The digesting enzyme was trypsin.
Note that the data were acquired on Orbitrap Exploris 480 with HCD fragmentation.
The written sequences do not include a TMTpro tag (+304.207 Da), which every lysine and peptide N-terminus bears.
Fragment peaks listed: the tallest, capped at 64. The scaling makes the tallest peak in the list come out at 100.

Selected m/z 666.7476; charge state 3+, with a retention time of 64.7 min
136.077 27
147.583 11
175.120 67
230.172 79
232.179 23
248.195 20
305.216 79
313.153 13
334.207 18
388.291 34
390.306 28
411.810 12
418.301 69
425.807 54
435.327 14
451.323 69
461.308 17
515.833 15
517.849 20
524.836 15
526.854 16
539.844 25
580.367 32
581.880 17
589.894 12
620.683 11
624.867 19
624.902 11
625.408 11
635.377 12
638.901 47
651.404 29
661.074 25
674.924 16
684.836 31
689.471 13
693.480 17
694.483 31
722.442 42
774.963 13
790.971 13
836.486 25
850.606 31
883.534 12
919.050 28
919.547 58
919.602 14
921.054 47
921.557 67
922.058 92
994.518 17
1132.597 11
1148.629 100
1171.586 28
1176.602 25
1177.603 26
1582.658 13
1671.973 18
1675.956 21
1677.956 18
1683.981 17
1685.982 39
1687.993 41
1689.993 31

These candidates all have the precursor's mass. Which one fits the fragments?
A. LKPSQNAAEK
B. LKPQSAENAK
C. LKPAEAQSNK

Result: A, LKPSQNAAEK.

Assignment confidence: 0.99
Marked peaks:
tag ion 305.216
internal PSQ 313.153
a1 390.306
b1 418.301
b2(2+) 425.807
y1 451.323
b4(2+) 517.849
y2 580.367
b5(2+) 581.880
b6(2+) 638.901
y3 651.404
precursor-NH3(3+) 661.074
y4 722.442
y9(2+) 790.971
y5 836.486
b2 850.606
y8 1148.629